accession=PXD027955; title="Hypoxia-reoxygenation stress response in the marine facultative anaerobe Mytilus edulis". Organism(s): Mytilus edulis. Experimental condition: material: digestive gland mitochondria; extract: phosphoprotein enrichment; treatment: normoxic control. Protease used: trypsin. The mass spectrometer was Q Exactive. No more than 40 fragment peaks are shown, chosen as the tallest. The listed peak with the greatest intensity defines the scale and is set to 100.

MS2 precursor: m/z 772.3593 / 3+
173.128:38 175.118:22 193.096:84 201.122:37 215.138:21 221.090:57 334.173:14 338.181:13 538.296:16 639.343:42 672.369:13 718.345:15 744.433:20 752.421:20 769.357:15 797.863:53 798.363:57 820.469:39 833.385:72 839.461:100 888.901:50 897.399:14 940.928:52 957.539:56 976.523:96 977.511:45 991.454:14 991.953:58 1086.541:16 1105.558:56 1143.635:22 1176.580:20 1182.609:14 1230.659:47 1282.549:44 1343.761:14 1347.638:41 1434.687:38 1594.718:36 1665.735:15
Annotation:
y1+ +R 175.12
y2+ +Y 338.18
y4+ +TV 538.30
y5+ +T 639.34
y6+ +L 752.42
y7+ +S 839.46
y8+ +H 976.52
y9+ +E 1105.56
y10+ +A 1176.58
y12+ +GN 1347.64
y13+ +S 1434.69
y14+ +C(+57.02) 1594.72
y14++ 797.86
y15+ +A 1665.74
y15++ 833.39
y16++ +Q 897.40
y17++ +S 940.93
y18++ +T 991.45
b2+ +GY 221.09
b3+ +I 334.17
y16-NH3++ 888.90
a2+ 193.10
int SL-CO 173.13
int SL 201.12
int IT 215.14
y14++ isotope 798.36
Candidate: GYITSQAC(+57.02)SGNAEHSLTTVYR
Estimated confidence: 99%
PTMs: carbamidomethylation on C8; Precursor mass error: -3.8 ppm; Explained intensity: 72%; Order not fixed by the main ion series: G1-Y2, G10-N11, T18-V19